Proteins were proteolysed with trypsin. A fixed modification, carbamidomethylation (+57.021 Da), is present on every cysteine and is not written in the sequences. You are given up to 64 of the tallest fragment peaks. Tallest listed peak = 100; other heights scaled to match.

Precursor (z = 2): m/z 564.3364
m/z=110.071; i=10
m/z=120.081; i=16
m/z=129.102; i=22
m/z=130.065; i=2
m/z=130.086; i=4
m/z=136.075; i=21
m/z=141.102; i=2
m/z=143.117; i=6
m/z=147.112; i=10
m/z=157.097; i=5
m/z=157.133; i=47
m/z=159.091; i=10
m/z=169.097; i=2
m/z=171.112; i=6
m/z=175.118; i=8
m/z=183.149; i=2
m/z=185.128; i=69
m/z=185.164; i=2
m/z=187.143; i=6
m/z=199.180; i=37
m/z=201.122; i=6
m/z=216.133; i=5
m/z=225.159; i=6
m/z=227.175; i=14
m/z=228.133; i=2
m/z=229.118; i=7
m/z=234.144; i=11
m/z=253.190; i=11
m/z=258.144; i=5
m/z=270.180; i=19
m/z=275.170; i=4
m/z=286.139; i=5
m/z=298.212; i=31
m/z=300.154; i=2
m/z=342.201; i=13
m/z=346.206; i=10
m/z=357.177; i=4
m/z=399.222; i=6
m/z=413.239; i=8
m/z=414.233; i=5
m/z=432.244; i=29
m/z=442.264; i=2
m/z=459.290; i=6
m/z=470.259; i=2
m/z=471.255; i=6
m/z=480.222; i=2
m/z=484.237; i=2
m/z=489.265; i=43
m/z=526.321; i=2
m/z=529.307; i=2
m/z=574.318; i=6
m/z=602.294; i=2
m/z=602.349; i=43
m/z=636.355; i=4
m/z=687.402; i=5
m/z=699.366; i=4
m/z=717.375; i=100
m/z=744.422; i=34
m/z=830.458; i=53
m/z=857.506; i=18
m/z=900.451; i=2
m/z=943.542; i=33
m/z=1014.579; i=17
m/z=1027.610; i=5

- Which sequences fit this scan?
  LALIDLGPTSK
Estimated probability: 0.99

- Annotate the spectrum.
  - 147.112: y1
- 234.144: y2
- 432.244: y4
- 489.265: y5
- 602.349: y6
- 717.375: y7
- 830.458: y8
- 943.542: y9
- 1014.579: y10
- 185.128: b2
- 298.212: b3
- 526.321: b5
- 129.102: y1-H2O
- 130.086: y1-NH3
- 216.133: y2-H2O
- 414.233: y4-H2O
- 471.255: y5-H2O
- 699.366: y7-H2O
- 157.133: a2
- 143.117: LG-CO internal
- 171.112: LG internal
- 199.180: LI-CO internal
- 201.122: ID-CO internal
- 227.175: LI internal
- 229.118: ID internal
- 286.139: DLG internal
- 342.201: LID internal
- 399.222: IDLG internal
- 413.239: ALID internal

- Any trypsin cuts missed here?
  None.

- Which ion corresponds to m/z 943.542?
  That's y9 at m/z 943.542, in other words the last 9 residues (LIDLGPTSK), charge 1+.

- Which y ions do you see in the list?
  y1, y2, y4, y5, y6, y7, y8, y9 and y10.

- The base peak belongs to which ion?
  m/z 717.375 = y7; the last 7 residues (DLGPTSK), charge 1+.